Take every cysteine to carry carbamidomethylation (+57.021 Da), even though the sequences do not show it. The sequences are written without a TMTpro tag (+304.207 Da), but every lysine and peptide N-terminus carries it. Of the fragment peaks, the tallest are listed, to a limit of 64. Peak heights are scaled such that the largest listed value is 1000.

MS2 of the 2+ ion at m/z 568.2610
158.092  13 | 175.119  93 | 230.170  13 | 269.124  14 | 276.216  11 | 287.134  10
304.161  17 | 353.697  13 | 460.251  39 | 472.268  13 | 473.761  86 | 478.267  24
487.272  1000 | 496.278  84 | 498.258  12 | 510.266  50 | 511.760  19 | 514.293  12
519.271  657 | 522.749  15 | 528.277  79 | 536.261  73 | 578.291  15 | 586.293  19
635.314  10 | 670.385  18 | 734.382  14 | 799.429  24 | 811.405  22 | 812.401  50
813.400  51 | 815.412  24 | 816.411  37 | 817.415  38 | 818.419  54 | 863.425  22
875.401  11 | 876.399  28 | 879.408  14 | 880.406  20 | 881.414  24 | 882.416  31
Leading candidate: M[+15.9949]GS[+79.9663]GVER
ID confidence: 0.99
Alternatives: none in contention
Chemical formula: C36[13C]7H76N11[15N]2O18PS
Calculated monoisotopic mass: 1134.5065 Da
Explained intensity: 34%
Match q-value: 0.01
Neutral mass: 1134.507 Da
Stretches of unproven order: M1-S3, G4-V5
Annotation:
y(1)-NH3 158.092
y(1) 175.119
y(2)-NH3 287.134
y(2) 304.161
y(4) 460.251
precursor-H3PO4^2 519.271
precursor-CH4SO^2 536.261
b(3)-H3PO4 578.291
y(6)-H3PO4 586.293
b(4)-H3PO4 635.314
b(5)-H3PO4 734.382
b(6)-H3PO4 863.425

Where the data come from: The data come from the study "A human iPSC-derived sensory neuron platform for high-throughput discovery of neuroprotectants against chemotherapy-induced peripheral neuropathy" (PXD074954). Source organism: Homo sapiens. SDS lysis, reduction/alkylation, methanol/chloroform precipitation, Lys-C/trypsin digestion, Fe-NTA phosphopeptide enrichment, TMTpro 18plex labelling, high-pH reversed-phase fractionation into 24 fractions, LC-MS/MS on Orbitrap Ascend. Recorded for this sample: run type: fraction series; extract: Fe-NTA phosphopeptide enrichment; fraction: 7. Proteins were digested with trypsin. Fragment spectra were generated by HCD and measured on Orbitrap Ascend.